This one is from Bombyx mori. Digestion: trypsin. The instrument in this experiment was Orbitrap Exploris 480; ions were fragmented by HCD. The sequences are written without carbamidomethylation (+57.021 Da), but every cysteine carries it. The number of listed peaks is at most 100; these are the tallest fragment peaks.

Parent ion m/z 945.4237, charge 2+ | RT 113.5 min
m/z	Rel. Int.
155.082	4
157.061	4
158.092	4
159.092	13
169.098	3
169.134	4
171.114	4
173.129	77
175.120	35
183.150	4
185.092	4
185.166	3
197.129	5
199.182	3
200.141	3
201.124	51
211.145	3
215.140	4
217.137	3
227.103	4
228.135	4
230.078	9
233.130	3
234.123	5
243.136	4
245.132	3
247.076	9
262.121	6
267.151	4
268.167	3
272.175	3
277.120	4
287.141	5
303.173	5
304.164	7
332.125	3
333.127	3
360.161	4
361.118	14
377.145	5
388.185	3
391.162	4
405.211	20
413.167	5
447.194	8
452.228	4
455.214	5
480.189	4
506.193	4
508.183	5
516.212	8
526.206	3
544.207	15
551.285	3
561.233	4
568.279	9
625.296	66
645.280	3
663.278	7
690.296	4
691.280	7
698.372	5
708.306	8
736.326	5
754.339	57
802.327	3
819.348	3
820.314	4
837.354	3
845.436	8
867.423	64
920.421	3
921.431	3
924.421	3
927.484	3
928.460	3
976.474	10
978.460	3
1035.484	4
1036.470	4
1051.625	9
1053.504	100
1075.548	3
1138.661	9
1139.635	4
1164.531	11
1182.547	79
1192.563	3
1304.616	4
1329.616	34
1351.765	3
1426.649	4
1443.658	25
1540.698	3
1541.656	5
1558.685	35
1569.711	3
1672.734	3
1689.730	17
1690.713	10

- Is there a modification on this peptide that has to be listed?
  No, nothing to report.

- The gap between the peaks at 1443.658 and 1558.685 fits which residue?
  Observed 115.027, residue mass 115.027, matched to aspartate (D).

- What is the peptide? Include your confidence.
  SLMDNFEWLEGYTER
Match confidence: 99%

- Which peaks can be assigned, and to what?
  y1-NH3 = 158.092, imm(W) = 159.092, a2 = 173.129, y1 = 175.120, b2 = 201.124, internal LE-CO = 215.140, internal LM-CO = 217.137, internal DN = 230.078, internal NF-CO = 234.123, internal LE = 243.136, internal LM = 245.132, internal MD = 247.076, internal NF = 262.121, internal FE = 277.120, y2 = 304.164, internal LMD = 360.161, internal MDN = 361.118, internal DNF = 377.145, y3-NH3 = 388.185, internal NFE = 391.162, y3 = 405.211, b4 = 447.194, internal DNFE = 506.193, b5-NH3 = 544.207, b5 = 561.233, y4 = 568.279, y5 = 625.296, b6-H2O = 690.296, b6-NH3 = 691.280, b6 = 708.306, y6-H2O = 736.326, y6 = 754.339, b7-NH3 = 820.314, b7 = 837.354, y7 = 867.423, y8-H2O = 1035.484, y8-NH3 = 1036.470, y8 = 1053.504, y9-H2O = 1164.531, y9 = 1182.547, y10 = 1329.616, y11 = 1443.658, y12-NH3 = 1541.656, y12 = 1558.685, y13 = 1689.730

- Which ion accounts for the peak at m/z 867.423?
  Ion y7 is the peak at m/z 867.423: the last 7 residues (LEGYTER), charge 1+.

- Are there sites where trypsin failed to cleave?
  No.